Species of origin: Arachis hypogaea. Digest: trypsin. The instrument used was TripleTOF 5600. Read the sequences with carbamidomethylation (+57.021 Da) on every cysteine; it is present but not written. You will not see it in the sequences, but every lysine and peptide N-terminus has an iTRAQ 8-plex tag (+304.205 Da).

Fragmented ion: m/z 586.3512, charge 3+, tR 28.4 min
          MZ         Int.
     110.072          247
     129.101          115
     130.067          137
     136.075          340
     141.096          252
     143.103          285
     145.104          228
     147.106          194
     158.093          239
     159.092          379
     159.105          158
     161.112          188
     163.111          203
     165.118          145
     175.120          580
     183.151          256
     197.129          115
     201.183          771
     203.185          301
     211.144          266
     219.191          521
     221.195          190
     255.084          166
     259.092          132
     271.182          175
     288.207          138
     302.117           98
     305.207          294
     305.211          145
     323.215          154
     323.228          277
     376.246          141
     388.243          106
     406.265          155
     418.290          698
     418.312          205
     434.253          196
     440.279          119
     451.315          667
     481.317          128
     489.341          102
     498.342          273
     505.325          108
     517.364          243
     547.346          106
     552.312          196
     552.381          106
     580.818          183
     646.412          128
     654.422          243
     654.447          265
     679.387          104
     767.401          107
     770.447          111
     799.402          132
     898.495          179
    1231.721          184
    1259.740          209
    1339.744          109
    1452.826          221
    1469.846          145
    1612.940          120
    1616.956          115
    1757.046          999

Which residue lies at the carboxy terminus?
R = arginine.

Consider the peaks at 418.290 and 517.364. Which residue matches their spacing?
Gap of 99.074 observed, consistent with residue mass 99.068 for valine (V).

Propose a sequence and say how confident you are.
{"IVWREDGVPLIR": 0.99}

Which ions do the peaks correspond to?
158.09: y1-NH3, 159.09: immonium W, 175.12: y1, 288.21: y2, 305.21: intact tag, 418.29: b1, 481.32: y4-NH3, 498.34: y4, 517.36: b2, 552.31: b6(2+), 580.82: b7(2+), 654.42: y6, 898.50: y8, 1339.74: y11, 1452.83: b10-NH3, 1469.85: b10

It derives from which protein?
Phosphoribosylglycinamide formyltransferase, chloroplastic (Ahy_A06g028977, A0A445CS42), residues 459 to 470 (other genes whose proteins hold it: 2).

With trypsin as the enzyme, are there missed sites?
n = 1; after R4.